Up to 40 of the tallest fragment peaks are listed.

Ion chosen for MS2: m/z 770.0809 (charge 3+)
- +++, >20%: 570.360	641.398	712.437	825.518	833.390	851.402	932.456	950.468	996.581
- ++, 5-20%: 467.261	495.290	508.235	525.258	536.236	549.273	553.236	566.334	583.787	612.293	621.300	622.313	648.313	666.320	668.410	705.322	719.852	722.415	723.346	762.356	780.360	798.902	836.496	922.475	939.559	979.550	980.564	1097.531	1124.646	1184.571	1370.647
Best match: EQASHLGGAVFSGAGNIAAAT[Dehydrated]GLVK, probability 0.80
Measured neutral mass: 2307.221 Da
Peak identities:
570.360,y6
641.398,y7
712.437,y8
825.518,y9
939.559,y10
996.581,y11
1124.646,y13
553.236,b5
666.320,b6
723.346,b7
780.360,b8
851.402,b9
950.468,b10
1097.531,b11
549.273,b11(2+)
1184.571,b12
621.300,b13(2+)
979.550,y11-17
648.313,b6-18
762.356,b8-18
833.390,b9-18
932.456,b10-18
583.787,b12-18(2+)
612.293,b13-18(2+)
922.475,a10

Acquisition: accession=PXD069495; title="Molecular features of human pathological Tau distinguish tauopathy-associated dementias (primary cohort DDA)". organism=Homo sapiens. The sample: material: cerebral cortex; clinical group: chronic traumatic encephalopathy; extract: sarkosyl-insoluble fraction. Proteolytic enzyme: trypsin. Instrument of acquisition: timsTOF Pro.